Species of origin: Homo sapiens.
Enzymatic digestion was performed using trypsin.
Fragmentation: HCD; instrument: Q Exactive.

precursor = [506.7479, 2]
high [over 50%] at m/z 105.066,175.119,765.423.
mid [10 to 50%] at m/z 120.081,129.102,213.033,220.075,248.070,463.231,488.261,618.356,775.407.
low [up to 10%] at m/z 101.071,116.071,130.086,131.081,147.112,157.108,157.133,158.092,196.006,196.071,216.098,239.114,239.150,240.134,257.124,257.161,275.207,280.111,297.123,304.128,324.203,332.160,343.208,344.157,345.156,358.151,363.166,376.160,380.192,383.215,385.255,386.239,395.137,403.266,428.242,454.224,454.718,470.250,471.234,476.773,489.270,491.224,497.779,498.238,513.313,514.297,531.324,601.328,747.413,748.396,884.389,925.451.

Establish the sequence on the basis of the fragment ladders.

The neutral mass is 1011.481 Da for the 2+ precursor at m/z 506.7479.

y ladder, read from the C-terminal end, beginning with water plus a proton (19.018):
y1 147.112: +128.094 = K
y2 275.207: +128.095 = K
y3 403.266: +128.059 = Q
y4 531.324: +128.058 = Q
y5 618.356: +87.032 = S
y6 765.423: +147.067 = F
y7 925.451: +160.028 = C(+57.02)
Remainder from the last y ion to MH+: 87.04 = S

b series from the N-terminal end, starting value H+ (1.007):
b2 248.070: +247.063 = a mass that would fit C(+57.02) + S
b3 395.137: +147.067 = F

This spectrum was matched to SC(cam)FSQQKK, which has a computed mass of 1011.481 Da.

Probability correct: 99%
Labelled peaks: 765.423 is y6 | 248.070 is b2 | 618.356 is y5 | 120.081 is imm. F | 463.231 is y7++ | 129.102 is y1-H2O | 220.075 is a2 | 147.112 is y1 | 275.207 is y2 | 748.396 is y6-NH3 | 130.086 is y1-NH3 | 491.224 is FSQQ internal | 747.413 is y6-H2O | 403.266 is y3 | 383.215 is y6++ | 531.324 is y4 | 257.161 is QK internal | 386.239 is y3-NH3 | 101.071 is imm. Q | 514.297 is y4-NH3 | 601.328 is y5-NH3 | 454.718 is y7-NH3++ | 395.137 is b3 | 385.255 is y3-H2O | 344.157 is SQQ internal | 216.098 is SQ internal | 925.451 is y7 | 257.124 is QQ internal | 513.313 is y4-H2O | 363.166 is FSQ internal | 454.224 is y7-H2O++ | 498.238 is precursor-NH3++ | 345.156 is FSQ-H2O internal